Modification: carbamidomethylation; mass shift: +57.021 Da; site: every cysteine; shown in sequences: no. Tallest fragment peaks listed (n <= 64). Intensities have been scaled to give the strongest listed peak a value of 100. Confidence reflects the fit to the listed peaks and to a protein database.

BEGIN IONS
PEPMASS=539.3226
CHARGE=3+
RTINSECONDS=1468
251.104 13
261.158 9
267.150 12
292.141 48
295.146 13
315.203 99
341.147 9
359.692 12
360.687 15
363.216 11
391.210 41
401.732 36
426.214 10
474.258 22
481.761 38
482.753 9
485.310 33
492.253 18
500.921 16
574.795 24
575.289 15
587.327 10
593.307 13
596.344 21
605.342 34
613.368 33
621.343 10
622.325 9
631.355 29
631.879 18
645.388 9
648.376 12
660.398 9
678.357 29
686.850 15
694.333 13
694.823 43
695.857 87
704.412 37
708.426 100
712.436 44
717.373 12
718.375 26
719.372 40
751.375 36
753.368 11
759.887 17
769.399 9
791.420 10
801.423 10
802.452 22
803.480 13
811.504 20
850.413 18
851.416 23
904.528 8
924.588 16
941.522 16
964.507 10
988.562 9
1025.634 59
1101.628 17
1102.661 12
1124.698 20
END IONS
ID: TVPGHVTLVVQGLPAK (99%)
Elemental formula: C74H126N20O20; Calculated mass: 1614.9457 Da; Precursor mass error: +0.2 ppm; Matched intensity: 39%; Residues whose order the peaks leave open: T1-V2, P3-H5, G12-L13, P14-K16
Fragment assignments: PGH internal (292.141), y3 (315.203), VPGH internal (391.210), y5 (485.310), b5 (492.253), y6-17 (596.344), PGHVTL internal (605.342), y6 (613.368), y14^2 (708.426), y7 (712.436), y8 (811.504), b9 (904.528), y9 (924.588), y10 (1025.634), y11 (1124.698)

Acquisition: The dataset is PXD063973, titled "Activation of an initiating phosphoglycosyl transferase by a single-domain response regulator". The sample analysed here came from Myxococcus xanthus DK 1622. Sample conditions: strain: DK1622 background; material: cells. The proteins were cleaved with trypsin. Measured on Orbitrap Exploris 480 (HCD).